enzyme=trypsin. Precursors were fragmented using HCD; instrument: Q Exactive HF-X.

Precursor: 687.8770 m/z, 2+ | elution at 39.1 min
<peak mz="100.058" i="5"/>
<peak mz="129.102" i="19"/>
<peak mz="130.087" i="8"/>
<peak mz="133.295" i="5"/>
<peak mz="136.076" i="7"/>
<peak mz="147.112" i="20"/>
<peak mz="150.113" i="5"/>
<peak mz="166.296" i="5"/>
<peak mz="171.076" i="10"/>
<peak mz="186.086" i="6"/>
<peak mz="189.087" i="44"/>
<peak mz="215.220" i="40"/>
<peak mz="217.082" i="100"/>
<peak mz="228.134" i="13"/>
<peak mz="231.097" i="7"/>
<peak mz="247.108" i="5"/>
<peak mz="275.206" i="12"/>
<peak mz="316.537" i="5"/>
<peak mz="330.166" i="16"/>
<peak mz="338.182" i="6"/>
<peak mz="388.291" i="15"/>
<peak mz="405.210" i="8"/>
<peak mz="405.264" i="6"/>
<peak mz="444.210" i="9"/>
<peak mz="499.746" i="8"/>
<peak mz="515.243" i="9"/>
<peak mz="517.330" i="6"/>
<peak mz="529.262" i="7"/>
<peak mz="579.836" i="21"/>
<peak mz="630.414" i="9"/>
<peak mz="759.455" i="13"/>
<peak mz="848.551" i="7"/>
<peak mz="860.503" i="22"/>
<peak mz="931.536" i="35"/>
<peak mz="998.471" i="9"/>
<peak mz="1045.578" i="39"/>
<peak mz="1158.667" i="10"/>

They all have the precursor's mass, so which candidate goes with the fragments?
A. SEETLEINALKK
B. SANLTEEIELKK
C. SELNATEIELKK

Result: C, SELNATEIELKK. Matched b and y ions: 6 for A, 6 for B and 15 for C.

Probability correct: 99%
Interpreted peaks: 129.102 (y1-H2O), 130.087 (y1-NH3), 147.112 (y1), 186.086 (int. NA), 189.087 (a2), 217.082 (b2), 228.134 (int. LN), 231.097 (int. TE), 275.206 (y2), 330.166 (b3), 388.291 (y3), 444.210 (b4), 515.243 (b5), 517.330 (y4), 579.836 (y10^2), 630.414 (y5), 759.455 (y6), 860.503 (y7), 931.536 (y8), 1045.578 (y9), 1158.667 (y10)